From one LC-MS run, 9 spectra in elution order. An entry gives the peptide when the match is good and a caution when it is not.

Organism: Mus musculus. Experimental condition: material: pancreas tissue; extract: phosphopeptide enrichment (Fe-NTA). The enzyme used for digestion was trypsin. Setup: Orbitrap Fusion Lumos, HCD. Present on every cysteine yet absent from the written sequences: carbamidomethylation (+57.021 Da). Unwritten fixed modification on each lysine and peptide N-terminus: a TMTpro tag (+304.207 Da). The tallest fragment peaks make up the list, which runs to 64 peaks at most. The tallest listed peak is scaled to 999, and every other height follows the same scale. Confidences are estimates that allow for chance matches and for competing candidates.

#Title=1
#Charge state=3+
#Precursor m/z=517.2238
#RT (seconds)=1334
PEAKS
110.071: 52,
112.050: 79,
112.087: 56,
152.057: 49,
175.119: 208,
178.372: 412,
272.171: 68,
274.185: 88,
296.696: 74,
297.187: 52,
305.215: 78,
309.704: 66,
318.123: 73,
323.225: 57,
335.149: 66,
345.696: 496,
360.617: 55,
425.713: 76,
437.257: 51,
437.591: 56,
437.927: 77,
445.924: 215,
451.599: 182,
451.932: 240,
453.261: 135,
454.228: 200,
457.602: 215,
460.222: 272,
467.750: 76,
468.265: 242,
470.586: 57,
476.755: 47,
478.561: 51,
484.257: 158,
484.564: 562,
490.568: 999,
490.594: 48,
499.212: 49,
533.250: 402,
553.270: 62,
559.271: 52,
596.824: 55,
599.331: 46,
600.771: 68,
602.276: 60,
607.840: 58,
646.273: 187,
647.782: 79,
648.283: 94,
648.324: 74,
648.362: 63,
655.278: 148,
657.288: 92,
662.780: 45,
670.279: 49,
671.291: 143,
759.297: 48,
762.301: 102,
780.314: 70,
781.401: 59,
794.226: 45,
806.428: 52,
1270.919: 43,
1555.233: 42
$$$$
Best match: RGGDCS[Phospho]PTCR - 0.85
Elemental formula: C50[13C]7H98N19[15N]2O23PS2 | Theoretical neutral mass: 1548.6499 Da | Precursor mass error: -0.2 ppm | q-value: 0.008
Peaks accounted for:
immonium R-NH3 112.087
y1 175.119
cleaved tag 305.215
y2-NH3 318.123
y2 335.149
b4²⁺ 345.696
b5²⁺ 425.713
b6-H3PO4²⁺ 460.222
precursor-H3PO4³⁺ 484.564
y4 533.250
b8-H3PO4²⁺ 559.271
y5-H3PO4 602.276
y6-H3PO4 762.301

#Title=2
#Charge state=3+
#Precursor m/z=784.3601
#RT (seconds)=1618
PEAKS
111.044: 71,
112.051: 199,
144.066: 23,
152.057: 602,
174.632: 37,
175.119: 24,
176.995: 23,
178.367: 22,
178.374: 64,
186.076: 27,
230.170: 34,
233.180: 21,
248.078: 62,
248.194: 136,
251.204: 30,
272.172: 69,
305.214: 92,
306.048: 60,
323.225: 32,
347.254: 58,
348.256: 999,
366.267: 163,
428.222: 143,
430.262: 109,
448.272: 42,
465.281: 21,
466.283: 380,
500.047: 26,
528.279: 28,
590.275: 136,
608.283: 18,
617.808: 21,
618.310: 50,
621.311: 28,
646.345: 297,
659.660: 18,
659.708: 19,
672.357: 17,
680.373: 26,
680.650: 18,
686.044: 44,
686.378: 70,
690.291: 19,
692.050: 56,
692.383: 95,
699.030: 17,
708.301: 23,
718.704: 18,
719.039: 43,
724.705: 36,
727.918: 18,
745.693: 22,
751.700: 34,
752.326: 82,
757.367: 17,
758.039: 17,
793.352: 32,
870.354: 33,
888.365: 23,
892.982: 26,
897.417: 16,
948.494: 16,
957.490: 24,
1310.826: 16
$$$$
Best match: unknown

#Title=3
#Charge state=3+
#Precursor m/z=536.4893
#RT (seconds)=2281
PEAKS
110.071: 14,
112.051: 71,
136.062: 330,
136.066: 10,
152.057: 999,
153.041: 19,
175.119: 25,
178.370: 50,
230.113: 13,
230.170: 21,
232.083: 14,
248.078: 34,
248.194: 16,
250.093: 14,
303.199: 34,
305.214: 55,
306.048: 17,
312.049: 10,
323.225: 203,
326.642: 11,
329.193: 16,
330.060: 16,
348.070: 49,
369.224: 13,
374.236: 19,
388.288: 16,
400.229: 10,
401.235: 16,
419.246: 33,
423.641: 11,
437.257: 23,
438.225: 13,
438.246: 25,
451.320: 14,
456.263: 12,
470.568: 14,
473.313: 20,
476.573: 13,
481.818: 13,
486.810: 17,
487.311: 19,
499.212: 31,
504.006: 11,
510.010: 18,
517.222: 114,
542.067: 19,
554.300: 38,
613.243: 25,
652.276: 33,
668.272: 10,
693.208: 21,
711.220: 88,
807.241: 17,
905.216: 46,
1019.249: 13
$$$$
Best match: unassigned

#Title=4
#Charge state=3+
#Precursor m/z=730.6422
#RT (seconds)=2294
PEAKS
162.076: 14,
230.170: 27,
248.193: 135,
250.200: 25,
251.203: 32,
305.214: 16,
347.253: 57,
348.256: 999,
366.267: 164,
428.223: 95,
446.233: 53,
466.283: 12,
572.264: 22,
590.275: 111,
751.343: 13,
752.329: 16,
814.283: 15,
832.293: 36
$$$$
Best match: not identified

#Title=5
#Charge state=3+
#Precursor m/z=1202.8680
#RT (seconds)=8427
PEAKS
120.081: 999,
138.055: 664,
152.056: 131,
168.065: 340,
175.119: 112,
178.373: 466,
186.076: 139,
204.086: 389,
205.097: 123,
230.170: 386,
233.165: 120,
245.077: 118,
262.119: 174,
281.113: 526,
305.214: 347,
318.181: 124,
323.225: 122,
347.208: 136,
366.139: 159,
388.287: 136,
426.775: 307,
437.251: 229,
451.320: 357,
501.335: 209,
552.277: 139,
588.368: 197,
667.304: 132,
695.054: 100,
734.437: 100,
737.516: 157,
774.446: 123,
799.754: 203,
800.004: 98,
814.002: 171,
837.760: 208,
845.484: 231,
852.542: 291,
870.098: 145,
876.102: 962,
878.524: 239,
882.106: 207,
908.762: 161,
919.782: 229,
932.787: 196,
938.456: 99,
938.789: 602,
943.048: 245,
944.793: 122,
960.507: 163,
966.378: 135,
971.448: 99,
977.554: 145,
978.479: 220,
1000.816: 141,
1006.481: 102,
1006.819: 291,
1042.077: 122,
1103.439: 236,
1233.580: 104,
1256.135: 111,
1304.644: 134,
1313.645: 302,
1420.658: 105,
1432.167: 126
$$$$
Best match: no reliable match

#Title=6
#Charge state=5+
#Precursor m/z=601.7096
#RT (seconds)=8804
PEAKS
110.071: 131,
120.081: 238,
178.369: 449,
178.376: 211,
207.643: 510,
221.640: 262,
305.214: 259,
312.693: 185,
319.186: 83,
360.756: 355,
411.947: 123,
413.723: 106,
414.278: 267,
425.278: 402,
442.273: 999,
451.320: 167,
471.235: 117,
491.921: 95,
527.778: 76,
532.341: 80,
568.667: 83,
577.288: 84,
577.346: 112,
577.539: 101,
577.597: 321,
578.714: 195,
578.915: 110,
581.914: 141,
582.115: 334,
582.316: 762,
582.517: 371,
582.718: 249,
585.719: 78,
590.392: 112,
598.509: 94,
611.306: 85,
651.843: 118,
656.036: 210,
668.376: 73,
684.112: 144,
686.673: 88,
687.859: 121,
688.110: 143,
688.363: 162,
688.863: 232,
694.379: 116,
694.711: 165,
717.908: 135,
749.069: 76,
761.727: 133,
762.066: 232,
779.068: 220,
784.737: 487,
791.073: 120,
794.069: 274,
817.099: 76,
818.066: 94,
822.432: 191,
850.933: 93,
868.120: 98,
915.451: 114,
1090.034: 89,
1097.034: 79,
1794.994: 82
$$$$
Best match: HLS[Phospho]SDDLFRDVEELDEIRK - 0.90 or HLSS[Phospho]DDLFRDVEELDEIRK - 0.05
Too few site-determining ions to place the modification firmly.
Elemental formula: C115[13C]14H209N30[15N]4O45P | Theoretical neutral mass: 3003.5200 Da | Precursor mass error: -2.8 ppm | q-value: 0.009
Peaks accounted for, assuming the first:
immonium H 110.071
immonium F 120.081
b1²⁺ 221.640
cleaved tag 305.214
b3-H3PO4²⁺ 312.693
y3²⁺ 360.756
b5-H3PO4²⁺ 413.723
a1 414.278
y4²⁺ 425.278
b1 442.273
y1 451.320
b6-H3PO4²⁺ 471.235
b7-H3PO4²⁺ 527.778
precursor-H3PO4⁵⁺ 582.115
precursor-H3PO4⁵⁺ isotope 582.316
precursor-H3PO4⁵⁺ 2nd isotope 582.517
precursor-H3PO4⁵⁺ 3rd isotope 582.718
y2-NH3 590.392
y13³⁺ 656.036
y8²⁺ 668.376
y14³⁺ 694.379
y14³⁺ isotope 694.711
y9²⁺ 717.908
y16³⁺ 761.727
y16³⁺ isotope 762.066
b12-H3PO4²⁺ 850.933
b13-H3PO4²⁺ 915.451

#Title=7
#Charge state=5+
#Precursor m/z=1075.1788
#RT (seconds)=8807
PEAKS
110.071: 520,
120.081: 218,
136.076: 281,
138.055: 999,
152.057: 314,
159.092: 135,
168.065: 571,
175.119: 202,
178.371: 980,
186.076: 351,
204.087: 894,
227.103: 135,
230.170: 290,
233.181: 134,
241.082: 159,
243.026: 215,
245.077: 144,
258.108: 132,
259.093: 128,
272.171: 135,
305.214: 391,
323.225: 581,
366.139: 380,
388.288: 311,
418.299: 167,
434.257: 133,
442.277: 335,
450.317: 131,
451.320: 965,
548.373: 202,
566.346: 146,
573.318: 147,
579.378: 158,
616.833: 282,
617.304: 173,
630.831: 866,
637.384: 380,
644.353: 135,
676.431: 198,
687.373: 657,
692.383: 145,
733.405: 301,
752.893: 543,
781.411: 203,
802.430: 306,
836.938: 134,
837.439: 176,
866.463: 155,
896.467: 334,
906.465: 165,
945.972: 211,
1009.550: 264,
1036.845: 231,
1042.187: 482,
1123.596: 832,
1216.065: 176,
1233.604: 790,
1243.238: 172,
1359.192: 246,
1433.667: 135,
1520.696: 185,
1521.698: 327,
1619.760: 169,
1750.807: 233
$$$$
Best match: unidentified

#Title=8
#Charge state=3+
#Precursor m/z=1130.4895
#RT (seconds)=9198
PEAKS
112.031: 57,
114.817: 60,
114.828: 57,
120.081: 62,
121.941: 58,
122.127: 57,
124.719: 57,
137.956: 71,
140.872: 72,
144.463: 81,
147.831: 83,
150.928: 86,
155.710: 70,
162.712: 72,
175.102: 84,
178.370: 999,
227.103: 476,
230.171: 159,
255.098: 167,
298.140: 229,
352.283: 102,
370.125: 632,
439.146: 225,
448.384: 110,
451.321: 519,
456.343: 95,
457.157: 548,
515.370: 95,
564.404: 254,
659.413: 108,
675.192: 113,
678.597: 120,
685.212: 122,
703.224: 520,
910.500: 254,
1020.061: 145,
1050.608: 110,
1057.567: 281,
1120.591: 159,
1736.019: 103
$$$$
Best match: unassigned

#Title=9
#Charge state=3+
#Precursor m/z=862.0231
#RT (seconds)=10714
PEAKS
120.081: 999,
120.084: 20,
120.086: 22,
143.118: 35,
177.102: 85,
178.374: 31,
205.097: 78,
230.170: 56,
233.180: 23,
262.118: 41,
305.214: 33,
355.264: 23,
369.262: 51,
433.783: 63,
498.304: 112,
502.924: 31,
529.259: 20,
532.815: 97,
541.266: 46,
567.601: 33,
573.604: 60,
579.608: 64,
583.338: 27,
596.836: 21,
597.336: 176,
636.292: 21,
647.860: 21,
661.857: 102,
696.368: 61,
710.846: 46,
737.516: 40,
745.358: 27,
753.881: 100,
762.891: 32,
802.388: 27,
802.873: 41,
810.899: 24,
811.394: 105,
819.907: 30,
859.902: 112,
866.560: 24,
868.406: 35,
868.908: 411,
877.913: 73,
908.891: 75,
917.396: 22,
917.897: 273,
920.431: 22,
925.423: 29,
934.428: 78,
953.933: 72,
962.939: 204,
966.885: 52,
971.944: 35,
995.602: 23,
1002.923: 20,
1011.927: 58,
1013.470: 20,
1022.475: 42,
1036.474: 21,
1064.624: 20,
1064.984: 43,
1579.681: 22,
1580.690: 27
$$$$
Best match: none found